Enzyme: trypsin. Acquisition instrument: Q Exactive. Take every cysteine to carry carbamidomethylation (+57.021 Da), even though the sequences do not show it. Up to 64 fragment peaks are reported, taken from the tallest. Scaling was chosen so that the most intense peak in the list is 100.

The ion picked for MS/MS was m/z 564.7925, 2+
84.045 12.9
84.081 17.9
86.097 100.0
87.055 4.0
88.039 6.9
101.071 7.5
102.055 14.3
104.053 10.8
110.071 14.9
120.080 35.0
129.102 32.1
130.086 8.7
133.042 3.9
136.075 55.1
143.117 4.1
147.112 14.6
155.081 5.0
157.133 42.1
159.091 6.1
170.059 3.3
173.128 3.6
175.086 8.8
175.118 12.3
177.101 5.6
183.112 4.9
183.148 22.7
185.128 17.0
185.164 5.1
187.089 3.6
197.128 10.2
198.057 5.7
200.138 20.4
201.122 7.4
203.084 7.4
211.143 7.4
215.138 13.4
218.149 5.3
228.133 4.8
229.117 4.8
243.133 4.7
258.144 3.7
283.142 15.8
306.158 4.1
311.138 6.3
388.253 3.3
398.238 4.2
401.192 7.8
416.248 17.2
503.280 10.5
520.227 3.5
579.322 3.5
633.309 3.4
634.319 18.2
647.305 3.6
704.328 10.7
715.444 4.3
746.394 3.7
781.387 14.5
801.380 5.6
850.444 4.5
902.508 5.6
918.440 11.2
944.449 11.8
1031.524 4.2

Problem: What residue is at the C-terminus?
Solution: Lysine (K).

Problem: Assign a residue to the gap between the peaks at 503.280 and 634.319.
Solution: The match is methionine (M): gap 131.039, residue mass 131.040.

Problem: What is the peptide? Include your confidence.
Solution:
#1 AIYFMSPTAK | 0.99

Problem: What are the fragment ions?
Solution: imm. K-NH3 84.08; imm. L/I 86.10; imm. M 104.05; imm. F 120.08; y1-H2O+ 129.10; y1-NH3+ 130.09; imm. Y 136.08; y1+ 147.11; a2+ 157.13; b2+ 185.13; y2-H2O+ 200.14; y2-NH3+ 201.12; y2+ 218.15; int(YF-CO) 283.14; int(YF) 311.14; y4-H2O+ 398.24; y4+ 416.25; y5+ 503.28; y6+ 634.32; y7+ 781.39; y8+ 944.45

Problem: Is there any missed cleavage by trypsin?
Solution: The peptide contains none.